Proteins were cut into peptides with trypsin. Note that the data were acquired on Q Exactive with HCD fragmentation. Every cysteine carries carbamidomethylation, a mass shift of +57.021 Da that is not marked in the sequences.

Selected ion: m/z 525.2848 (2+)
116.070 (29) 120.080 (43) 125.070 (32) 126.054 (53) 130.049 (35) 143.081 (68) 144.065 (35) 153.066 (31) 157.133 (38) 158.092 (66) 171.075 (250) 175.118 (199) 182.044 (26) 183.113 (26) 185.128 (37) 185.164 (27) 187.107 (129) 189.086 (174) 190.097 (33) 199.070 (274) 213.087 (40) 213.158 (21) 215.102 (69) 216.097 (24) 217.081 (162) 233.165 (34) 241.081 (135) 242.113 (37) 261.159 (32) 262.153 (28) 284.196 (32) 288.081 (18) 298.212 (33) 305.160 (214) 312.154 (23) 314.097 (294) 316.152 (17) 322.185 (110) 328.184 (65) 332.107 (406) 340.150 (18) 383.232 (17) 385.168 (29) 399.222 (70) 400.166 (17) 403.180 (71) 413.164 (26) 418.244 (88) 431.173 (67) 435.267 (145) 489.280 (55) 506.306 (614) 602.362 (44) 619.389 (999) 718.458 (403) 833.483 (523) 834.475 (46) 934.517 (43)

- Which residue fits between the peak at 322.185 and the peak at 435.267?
  Spacing 113.082 -> leucine or isoleucine (L/I), residue mass 113.084.

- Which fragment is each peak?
  y5 at 619.389 | y4 at 506.306 | y7 at 833.483 | b3 at 332.107 | y6 at 718.458 | b3-H2O at 314.097 | b2-H2O at 199.070 | y2-NH3 at 305.160 | y1 at 175.118 | a2 at 189.086 | b2 at 217.081 | y3 at 435.267 | internal DV-CO at 187.107 | y2 at 322.185 | y3-NH3 at 418.244 | a4 at 403.180 | internal DVLA at 399.222 | internal DV at 215.102 | b4 at 431.173 | y1-NH3 at 158.092 | internal DVL at 328.184 | y4-NH3 at 489.280 | y5-NH3 at 602.362 | immonium F at 120.080 | internal LA-CO at 157.133 | internal LA at 185.128 | internal LF-CO at 233.165 | internal LAL at 298.212 | internal VLA at 284.196 | internal LF at 261.159 | internal VL-CO at 185.164 | b4-H2O at 413.164 | internal VL at 213.158

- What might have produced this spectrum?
  N[Deamidated]TDVLALFR [almost certain]

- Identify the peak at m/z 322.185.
  Peak at m/z 322.185, assigned y2: the last 2 residues (FR), charge 1+.

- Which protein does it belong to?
  Ribulose bisphosphate carboxylase large chain (rbcL, Q9TK52), residues 37 to 45.

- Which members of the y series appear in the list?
  y1, y2, y3, y4, y5, y6 and y7.